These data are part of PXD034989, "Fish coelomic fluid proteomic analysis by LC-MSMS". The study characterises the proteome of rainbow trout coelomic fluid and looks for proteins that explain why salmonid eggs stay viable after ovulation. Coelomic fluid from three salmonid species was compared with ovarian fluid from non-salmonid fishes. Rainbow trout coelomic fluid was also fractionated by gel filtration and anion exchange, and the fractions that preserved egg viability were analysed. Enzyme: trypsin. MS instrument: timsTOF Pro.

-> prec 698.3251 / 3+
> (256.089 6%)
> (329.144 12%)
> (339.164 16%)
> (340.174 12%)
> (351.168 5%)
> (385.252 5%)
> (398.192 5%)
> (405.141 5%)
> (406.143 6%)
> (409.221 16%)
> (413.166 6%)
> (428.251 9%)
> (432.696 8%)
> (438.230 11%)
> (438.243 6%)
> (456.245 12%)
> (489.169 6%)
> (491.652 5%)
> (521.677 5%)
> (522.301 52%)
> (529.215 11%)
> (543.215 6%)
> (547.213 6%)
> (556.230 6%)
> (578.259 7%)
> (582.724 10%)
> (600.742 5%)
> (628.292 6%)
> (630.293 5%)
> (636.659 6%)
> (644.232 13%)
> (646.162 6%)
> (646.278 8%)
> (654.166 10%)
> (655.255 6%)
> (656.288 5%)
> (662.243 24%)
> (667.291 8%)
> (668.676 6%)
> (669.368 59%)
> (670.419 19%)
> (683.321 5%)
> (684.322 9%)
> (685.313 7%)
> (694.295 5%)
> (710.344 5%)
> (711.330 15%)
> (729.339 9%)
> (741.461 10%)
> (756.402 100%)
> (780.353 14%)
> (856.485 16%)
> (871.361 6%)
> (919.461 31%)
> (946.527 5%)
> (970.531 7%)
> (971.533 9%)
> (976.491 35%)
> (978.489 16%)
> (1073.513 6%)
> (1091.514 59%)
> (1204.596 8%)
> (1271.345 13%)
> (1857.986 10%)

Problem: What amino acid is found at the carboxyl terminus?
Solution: Arginine (R).

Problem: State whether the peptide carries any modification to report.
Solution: Yes. Reportable: carbamidomethylation on C8.

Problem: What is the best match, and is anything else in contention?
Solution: ELNVDGTC[Carbamidomethyl]LDGYSFIFSR
Estimated confidence: near certain, 99%

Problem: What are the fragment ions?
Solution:
  409.22 y3+ +FSR
  522.30 y4+ +I
  669.37 y5+ +F
  756.40 y6+ +S
  919.46 y7+ +Y
  976.49 y8+ +G
  1091.51 y9+ +D
  1204.60 y10+ +L
  456.25 b4+
  628.29 b6+ +DG
  729.34 b7+ +T
  1073.51 y9-H2O+
  339.16 b3-H2O+
  438.23 b4-H2O+
  711.33 b7-H2O+
  871.36 b8-H2O+
  428.25 a4+
  329.14 int(NVD)

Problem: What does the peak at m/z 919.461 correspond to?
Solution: The m/z 919.461 peak is y7+, meaning the last 7 residues (YSFIFSR), charge 1+.